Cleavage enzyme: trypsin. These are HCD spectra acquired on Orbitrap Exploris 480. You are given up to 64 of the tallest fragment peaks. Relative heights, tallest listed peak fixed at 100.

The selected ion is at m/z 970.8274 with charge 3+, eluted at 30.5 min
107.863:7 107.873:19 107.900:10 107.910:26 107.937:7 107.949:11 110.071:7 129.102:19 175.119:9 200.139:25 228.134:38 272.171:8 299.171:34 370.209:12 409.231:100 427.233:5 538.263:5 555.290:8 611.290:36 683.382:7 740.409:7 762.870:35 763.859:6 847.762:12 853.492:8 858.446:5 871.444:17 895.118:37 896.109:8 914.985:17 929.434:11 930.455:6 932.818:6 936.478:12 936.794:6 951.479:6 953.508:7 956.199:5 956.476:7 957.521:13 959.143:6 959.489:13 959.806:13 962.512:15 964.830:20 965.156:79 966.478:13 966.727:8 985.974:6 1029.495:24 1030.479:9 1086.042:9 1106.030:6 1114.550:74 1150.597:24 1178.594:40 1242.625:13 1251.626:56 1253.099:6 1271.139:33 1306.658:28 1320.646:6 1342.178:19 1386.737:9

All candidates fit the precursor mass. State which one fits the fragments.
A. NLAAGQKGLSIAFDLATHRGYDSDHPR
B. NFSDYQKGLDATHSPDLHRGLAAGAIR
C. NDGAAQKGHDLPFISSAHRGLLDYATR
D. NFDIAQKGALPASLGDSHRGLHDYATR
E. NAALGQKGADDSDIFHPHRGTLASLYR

A, NLAAGQKGLSIAFDLATHRGYDSDHPR. For the b and y ions, the match counts are 26 for A, 1 for B, 1 for C, 1 for D and 11 for E.

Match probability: 0.99
Peak identities: [(175.119, "y1"), (272.171, "y2"), (409.231, "y3"), (611.290, "y5"), (762.870, "y13 2+"), (929.434, "y16 2+"), (985.974, "y17 2+"), (1029.495, "y18 2+"), (1086.042, "y19 2+"), (1114.550, "y20 2+"), (1178.594, "y21 2+"), (1242.625, "y22 2+"), (1271.139, "y23 2+"), (1306.658, "y24 2+"), (871.444, "y24 3+"), (1342.178, "y25 2+"), (895.118, "y25 3+"), (932.818, "y26 3+"), (228.134, "b2"), (299.171, "b3"), (370.209, "b4"), (427.233, "b5"), (555.290, "b6"), (683.382, "b7"), (740.409, "b8"), (853.492, "b9"), (1386.737, "b14"), (1150.597, "b22 2+"), (1251.626, "b24 2+"), (1106.030, "y20-NH3 2+"), (538.263, "b6-NH3"), (200.139, "a2"), (964.830, "precursor-H2O 3+"), (965.156, "precursor-NH3 3+"), (110.071, "immonium H")]